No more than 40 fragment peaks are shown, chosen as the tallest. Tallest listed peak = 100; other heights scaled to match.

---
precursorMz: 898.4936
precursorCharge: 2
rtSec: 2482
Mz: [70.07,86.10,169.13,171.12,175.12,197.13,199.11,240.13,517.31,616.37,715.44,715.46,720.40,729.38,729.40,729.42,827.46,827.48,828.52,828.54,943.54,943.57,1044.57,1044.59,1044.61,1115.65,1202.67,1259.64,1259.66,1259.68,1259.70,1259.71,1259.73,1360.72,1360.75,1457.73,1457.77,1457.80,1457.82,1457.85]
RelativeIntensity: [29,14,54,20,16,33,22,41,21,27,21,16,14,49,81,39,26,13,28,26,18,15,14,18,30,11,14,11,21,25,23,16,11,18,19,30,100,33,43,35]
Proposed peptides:
#1 (+43.01)-VPVPTGSATDLVVTLQR [80%]
Marked peaks: 70.07 P immonium, 86.10 L/I immonium, 169.13 internal PV-28, 171.12 internal PT-28, 175.12 y1, 197.13 internal PV, 199.11 internal PT, 240.13 b2, 517.31 y4, 616.37 y5, 715.44 y6, 720.40 y14-18^2, 729.40 y14^2, 827.46 y16^2, 828.54 y7, 943.57 y8, 1044.61 y9, 1115.65 y10, 1202.67 y11, 1259.70 y12, 1360.75 y13, 1457.80 y14

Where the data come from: The origin of the sample is Streptomyces globisporus. Conditions of this sample: material: mycelium; setting: rhizosphere isolate of wild medicinal plants; medium: ISP-4 broth; time: 3 days growth; extract: intracellular proteins, tryptic digest. The protease here was trypsin. Data were collected on TripleTOF 5600.